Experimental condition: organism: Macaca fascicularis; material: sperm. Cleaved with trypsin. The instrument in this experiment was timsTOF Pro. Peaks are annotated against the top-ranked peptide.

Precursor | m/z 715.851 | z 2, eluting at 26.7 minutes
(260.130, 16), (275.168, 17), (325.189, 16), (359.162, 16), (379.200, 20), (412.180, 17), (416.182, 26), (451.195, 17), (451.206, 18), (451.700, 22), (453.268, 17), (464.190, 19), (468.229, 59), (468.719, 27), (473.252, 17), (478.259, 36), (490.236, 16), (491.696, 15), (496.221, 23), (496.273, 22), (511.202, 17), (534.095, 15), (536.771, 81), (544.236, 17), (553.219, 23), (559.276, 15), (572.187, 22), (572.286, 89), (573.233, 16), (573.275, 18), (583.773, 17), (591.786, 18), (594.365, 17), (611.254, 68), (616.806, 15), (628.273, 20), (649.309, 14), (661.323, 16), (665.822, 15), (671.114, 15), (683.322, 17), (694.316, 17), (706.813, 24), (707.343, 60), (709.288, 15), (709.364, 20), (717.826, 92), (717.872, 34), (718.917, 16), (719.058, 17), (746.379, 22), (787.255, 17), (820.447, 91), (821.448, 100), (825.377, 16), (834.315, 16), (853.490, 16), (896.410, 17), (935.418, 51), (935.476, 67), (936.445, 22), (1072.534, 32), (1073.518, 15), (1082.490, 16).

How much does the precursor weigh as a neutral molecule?
1429.687 Da, i.e. (m/z − 1.00728) × 2.

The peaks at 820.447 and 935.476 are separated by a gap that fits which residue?
The gap amounts to 115.029; the matching residue is aspartate (D) at residue mass 115.027.

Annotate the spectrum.
b3 at 359.16 | a4 at 468.23 | y4-H2O at 478.26 | b4 at 496.22 | y4 at 496.27 | y9^2 at 536.77 | y10^2 at 572.29 | b10-NH3^2 at 583.77 | b5 at 611.25 | precursor-NH3^2 at 707.34 | y7 at 820.45 | b8 at 935.42 | y8 at 935.48 | y9 at 1072.53 | b9 at 1082.49

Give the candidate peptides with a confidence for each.
TWAHDPNIFTTK
Probability: 99%

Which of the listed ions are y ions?
y4, y7, y8, y9 and y10.

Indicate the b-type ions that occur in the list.
b3, b4, b5, b8 and b9.

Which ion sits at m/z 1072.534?
m/z 1072.534 represents y9, namely the last 9 residues (HDPNIFTTK), charge 1+.